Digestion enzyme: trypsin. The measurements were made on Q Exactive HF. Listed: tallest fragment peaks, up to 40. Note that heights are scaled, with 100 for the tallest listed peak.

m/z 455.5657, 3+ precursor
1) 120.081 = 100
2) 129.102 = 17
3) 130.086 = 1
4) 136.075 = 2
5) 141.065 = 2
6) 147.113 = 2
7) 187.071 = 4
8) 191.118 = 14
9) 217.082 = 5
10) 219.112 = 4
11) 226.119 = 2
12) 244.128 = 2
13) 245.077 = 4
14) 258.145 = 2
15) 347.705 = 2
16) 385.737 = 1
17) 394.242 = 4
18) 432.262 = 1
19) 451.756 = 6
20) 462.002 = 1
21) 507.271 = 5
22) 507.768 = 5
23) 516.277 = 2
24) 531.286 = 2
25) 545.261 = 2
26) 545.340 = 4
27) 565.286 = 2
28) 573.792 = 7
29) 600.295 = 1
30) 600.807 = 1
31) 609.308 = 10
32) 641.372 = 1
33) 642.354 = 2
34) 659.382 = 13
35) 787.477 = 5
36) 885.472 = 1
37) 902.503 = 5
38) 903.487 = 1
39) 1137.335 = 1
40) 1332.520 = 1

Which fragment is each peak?
Imm-F = 120.081 | y1-H2O = 129.102 | a2 = 191.118 | y5 = 659.382 | y10 2+ = 609.308 | y9 2+ = 573.792 | y7 2+ = 451.756 | y8-H2O 2+ = 507.271 | y8-NH3 2+ = 507.768 | y7 = 902.503 | y6 = 787.477 | int DE-CO = 217.082 | y4 = 545.340 | y6 2+ = 394.242 | b2 = 219.112 | int DE = 245.077 | int AD = 187.071 | y1 = 147.113 | y8 2+ = 516.277 | y5-NH3 = 642.354 | y2-H2O = 258.145 | int DK = 244.128 | y1-NH3 = 130.086 | y5-H2O = 641.372 | y7-NH3 = 885.472

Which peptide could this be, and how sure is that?
FADEDKNLREK (very high)

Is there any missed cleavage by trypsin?
Yes, 2; the enzyme did not cut after K6 and R9.

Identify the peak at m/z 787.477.
At m/z 787.477 the ion is y6, which denotes the last 6 residues (KNLREK), charge 1+.